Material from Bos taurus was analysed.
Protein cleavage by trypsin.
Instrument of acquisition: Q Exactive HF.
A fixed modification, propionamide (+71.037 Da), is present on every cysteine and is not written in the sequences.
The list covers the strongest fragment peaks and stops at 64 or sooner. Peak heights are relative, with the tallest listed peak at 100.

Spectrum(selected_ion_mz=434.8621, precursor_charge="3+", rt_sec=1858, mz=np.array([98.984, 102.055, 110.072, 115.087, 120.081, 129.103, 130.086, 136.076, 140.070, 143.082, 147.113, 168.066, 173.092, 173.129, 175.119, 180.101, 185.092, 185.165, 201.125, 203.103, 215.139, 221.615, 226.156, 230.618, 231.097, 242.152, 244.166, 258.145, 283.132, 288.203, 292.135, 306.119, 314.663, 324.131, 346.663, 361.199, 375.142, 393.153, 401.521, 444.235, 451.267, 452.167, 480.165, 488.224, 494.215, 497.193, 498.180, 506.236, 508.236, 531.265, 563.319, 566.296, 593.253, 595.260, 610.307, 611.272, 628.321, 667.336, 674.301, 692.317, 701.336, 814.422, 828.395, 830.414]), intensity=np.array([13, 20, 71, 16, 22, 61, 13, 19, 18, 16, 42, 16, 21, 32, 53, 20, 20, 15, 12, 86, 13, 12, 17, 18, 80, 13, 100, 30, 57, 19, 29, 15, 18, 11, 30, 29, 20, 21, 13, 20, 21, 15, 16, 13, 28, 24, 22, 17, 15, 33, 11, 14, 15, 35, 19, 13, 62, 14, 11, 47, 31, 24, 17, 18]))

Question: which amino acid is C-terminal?
Arginine (R).

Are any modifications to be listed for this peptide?
Yes. The peptide carries the following: oxidation on M8.

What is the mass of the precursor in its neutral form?
1301.564 Da, calculated as (m/z − 1.00728) × 3.

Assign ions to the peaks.
y(1) at 175.119, y(2) at 361.199, y(3) at 508.236, y(4) at 595.260, y(5) at 692.317, y(5)++ at 346.663, b(3) at 324.131, b(4) at 498.180, b(5) at 611.272, y(3)-CH4SO at 444.235, y(4)-CH4SO at 531.265, y(5)-CH4SO at 628.321, y(5)-H2O at 674.301, y(5)-CH4SO++ at 314.663, b(3)-H2O at 306.119, b(4)-H2O at 480.165, b(5)-H2O at 593.253, a(1) at 102.055, imm(H) at 110.072

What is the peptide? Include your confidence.
EGHCIPSM[Oxidation]WR, secure, 99%

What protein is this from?
Low-density lipoprotein receptor-related protein 2 (LRP2, F1N6H1), residues 1077 to 1086.

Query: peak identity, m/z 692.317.
m/z 692.317 represents y(5), namely the last 5 residues (PSMWR), charge 1+.